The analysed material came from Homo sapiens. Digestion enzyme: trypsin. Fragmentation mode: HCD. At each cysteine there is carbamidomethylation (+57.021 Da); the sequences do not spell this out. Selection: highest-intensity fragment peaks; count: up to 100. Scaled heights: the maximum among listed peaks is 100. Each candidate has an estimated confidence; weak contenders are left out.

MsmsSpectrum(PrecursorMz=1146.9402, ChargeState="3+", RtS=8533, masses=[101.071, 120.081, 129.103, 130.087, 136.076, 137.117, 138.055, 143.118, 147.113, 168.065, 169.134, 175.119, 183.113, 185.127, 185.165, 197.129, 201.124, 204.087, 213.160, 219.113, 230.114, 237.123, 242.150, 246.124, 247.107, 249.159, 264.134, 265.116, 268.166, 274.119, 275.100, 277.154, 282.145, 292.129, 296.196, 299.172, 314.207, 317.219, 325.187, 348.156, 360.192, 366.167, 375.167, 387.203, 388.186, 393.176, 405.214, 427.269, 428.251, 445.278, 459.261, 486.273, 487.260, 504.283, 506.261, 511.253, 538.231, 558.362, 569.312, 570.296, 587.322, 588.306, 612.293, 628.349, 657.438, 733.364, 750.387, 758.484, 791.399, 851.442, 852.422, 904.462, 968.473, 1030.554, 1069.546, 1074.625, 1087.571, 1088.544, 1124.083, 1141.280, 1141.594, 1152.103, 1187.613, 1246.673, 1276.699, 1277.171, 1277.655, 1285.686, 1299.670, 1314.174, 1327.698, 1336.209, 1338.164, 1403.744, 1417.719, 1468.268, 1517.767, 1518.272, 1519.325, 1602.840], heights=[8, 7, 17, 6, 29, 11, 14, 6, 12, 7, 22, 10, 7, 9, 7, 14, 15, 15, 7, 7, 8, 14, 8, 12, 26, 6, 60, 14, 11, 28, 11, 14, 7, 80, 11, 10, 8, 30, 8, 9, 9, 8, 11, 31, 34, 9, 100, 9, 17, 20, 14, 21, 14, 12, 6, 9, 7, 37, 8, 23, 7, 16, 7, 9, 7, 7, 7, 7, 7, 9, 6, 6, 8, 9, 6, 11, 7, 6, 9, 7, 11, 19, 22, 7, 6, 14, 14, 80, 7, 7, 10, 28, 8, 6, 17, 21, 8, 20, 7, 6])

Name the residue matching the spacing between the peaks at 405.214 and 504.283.
Between the peaks lies a gap of 99.069, matching valine (V), for which the residue mass is 99.068.

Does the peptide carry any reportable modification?
No reportable modification.

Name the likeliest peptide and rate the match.
QYLVTYTPVAGGETQEVTVRGDTTNTVLQGLK
Conf.: very high, 99%

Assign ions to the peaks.
b3: 405.21
b2: 292.13
y25++: 1285.69
a2: 264.13
y5: 558.36
b3-NH3: 388.19
b3-H2O: 387.20
y3: 317.22
Y immonium: 136.08
b2-H2O: 274.12
y26++: 1336.21
int(PV-CO): 169.13
y23++: 1187.61
b4-H2O: 486.27
y28++: 1468.27
y4: 445.28
y29++ isotope: 1518.27
y22++: 1152.10
y4-NH3: 428.25
y1-H2O: 129.10
y27++: 1417.72
b5-NH3: 588.31
int(VT): 201.12
y25-NH3++: 1277.17
int(YL): 277.15
int(PV): 197.13
b4-NH3: 487.26
y1: 147.11
b4: 504.28
int(PVA): 268.17
y10: 1074.63
b2-NH3: 275.10
int(LVT-H2O): 296.20
int(LQG): 299.17
y26-NH3++: 1327.70
int(TYT-H2O): 348.16
y19++: 1030.55
y4-H2O: 427.27
b7-H2O: 851.44
int(PVAGGE): 511.25
a1: 101.07
int(LQ): 242.15
int(PVAG): 325.19
int(TQ): 230.11
int(LVT): 314.21
y29++: 1517.77
int(TYT): 366.17
b6-H2O: 750.39
y12: 1246.67
y6: 657.44
y7: 758.48
b5-H2O: 587.32
int(LV): 213.16
int(VT-H2O): 183.11
int(LV-CO): 185.17
y1-NH3: 130.09
int(YL-CO): 249.16
b20-NH3++: 1088.54
b7-NH3: 852.42